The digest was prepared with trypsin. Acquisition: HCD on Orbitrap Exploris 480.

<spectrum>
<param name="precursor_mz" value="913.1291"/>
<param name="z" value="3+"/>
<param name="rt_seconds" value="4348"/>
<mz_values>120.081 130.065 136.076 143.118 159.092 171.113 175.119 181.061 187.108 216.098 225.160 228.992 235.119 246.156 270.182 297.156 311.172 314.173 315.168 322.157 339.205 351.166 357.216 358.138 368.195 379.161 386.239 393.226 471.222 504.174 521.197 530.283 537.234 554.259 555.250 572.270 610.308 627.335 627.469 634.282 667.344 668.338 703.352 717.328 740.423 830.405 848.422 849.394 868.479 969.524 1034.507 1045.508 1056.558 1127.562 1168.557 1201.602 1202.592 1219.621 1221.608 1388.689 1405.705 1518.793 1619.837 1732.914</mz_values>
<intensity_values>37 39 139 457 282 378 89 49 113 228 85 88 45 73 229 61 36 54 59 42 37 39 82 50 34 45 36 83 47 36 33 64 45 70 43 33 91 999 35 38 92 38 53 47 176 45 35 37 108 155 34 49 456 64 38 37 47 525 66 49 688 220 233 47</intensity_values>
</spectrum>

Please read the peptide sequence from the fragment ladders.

The precursor appears at m/z 913.1291 with charge 3+; its neutral mass is 2736.365 Da.

y ladder, starting at 19.018 for water plus a proton, read from the C-terminus:
y1 175.119: +156.101 = R
y2 246.156: +71.037 = A
y3 393.226: +147.070 = F
y4 530.283: +137.057 = H
y5 627.335: +97.052 = P
y6 740.423: +113.088 = L/I
y7 868.479: +128.056 = Q
y8 969.524: +101.045 = T
y9 1056.558: +87.034 = S
y10 1219.621: +163.063 = Y
y11 1405.705: +186.084 = W
y12 1518.793: +113.088 = L/I
y13 1619.837: +101.044 = T
y14 1732.914: +113.077 = L/I
From the final y ion to the full peptide (MH+): 1004.46 = a gap of unknown composition

Beginning at a proton (1.007), read the b ions from the N-terminus:
b2 171.113: +170.106 = a gap, perhaps A + V, or G + L/I
b3 270.182: +99.069 = V
b4 357.216: +87.034 = S

The complement of y 1732.914 lies 648.25 from b 357.216: a gap of unknown composition

These steps get as far as [170.106 Da]VS[648.25 Da]LTLWYSTQLPHFAR, leaving the gaps open. Mass does not tell L from I, so L stands for either.

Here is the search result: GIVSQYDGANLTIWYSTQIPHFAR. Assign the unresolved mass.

170.106 = GI (calculated 170.106)
648.25 = QYDGAN (calculated 648.250)
Whole peptide: calculated 2736.366 Da, measured 2736.365.

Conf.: 99%
What each peak is: y5+ = 627.34; y11+ = 1405.71; y10+ = 1219.62; a2+ = 143.12; y9+ = 1056.56; b2+ = 171.11; immonium W = 159.09; y13+ = 1619.84; b3+ = 270.18; int SQ = 216.10; y12+ = 1518.79; y6+ = 740.42; y8+ = 969.52; immonium Y = 136.08; int VS = 187.11; y7+ = 868.48; y10++ = 610.31; y1+ = 175.12; y3+ = 393.23; b4+ = 357.22; y2+ = 246.16; y4+ = 530.28; int VSQ-H2O = 297.16; int VSQ = 315.17; y5++ = 314.17; y11++ = 703.35; int DGAN = 358.14; y11-NH3+ = 1388.69; y14+ = 1732.91; int PH = 235.12; int SQY = 379.16; immonium F = 120.08; b4-H2O+ = 339.21